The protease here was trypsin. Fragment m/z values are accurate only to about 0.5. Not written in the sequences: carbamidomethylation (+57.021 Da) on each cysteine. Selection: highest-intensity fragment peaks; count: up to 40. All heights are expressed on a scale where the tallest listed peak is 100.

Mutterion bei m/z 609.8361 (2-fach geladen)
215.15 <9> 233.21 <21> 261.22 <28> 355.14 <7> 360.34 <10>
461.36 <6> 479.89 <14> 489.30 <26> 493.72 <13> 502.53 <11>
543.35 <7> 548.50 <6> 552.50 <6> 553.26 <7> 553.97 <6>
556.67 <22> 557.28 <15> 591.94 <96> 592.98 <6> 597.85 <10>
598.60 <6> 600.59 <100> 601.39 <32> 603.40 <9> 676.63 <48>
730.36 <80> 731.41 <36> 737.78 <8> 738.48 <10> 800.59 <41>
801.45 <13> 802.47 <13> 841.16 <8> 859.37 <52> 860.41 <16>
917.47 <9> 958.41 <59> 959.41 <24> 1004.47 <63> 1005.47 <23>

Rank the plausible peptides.
LTSDAQTEILK
Certainty: probable

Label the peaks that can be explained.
[(603.40, "y5"), (731.41, "y6"), (802.47, "y7"), (917.47, "y8"), (1004.47, "y9"), (553.26, "y10^2+"), (215.15, "b2"), (355.14, "y3-H2O"), (493.72, "y9-H2O^2+"), (600.59, "p-H2O^2+"), (1005.47, "y9 13C")]

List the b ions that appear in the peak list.
b2.

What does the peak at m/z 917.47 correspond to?
m/z: 917.47 | Ion: y8 | Description: the last 8 residues (DAQTEILK), charge 1+

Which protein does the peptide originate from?
Leucine-rich repeat-containing protein 16A (CGI_10005776, K1QCS7), residues 279 to 289; the same sequence is also encoded elsewhere (other genes: 2).